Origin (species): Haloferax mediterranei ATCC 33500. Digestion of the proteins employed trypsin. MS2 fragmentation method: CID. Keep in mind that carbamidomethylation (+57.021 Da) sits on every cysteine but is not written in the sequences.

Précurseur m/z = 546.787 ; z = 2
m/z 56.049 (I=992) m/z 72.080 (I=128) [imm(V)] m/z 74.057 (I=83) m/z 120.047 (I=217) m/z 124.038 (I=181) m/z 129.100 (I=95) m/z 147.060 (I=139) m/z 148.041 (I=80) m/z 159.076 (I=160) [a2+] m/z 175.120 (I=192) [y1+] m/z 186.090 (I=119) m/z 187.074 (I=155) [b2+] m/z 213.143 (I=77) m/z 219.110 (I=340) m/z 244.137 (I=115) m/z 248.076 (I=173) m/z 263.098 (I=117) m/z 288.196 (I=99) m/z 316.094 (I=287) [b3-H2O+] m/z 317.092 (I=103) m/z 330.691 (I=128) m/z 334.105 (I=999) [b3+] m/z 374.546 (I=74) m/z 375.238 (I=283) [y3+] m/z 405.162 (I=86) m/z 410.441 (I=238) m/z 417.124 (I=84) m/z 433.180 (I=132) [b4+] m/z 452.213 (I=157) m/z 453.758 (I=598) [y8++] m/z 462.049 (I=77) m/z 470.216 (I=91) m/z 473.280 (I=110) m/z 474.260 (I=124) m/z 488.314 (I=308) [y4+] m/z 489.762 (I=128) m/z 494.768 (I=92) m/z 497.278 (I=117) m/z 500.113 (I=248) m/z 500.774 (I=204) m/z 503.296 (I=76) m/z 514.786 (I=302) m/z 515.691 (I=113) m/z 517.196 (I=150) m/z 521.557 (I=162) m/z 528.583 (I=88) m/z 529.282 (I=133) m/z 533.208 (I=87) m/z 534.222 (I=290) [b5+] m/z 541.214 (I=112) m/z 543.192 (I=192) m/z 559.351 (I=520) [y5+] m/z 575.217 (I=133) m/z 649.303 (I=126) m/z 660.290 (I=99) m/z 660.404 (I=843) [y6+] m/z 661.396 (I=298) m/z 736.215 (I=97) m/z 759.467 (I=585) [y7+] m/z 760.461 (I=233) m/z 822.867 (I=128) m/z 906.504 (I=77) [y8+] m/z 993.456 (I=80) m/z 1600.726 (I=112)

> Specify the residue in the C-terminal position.
Arginine (R).

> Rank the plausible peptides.
DAM(ox)VTALSIR - 99%

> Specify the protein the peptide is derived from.
Amino acid transporter (gltP, I3R540), residues 271 to 280 (not unique: other genes encoding it, 1).

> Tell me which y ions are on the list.
y1, y3, y4, y5, y6, y7 and y8.

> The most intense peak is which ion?
mz=334.105; ion=b3+; description=the first 3 residues (DAM), charge 1+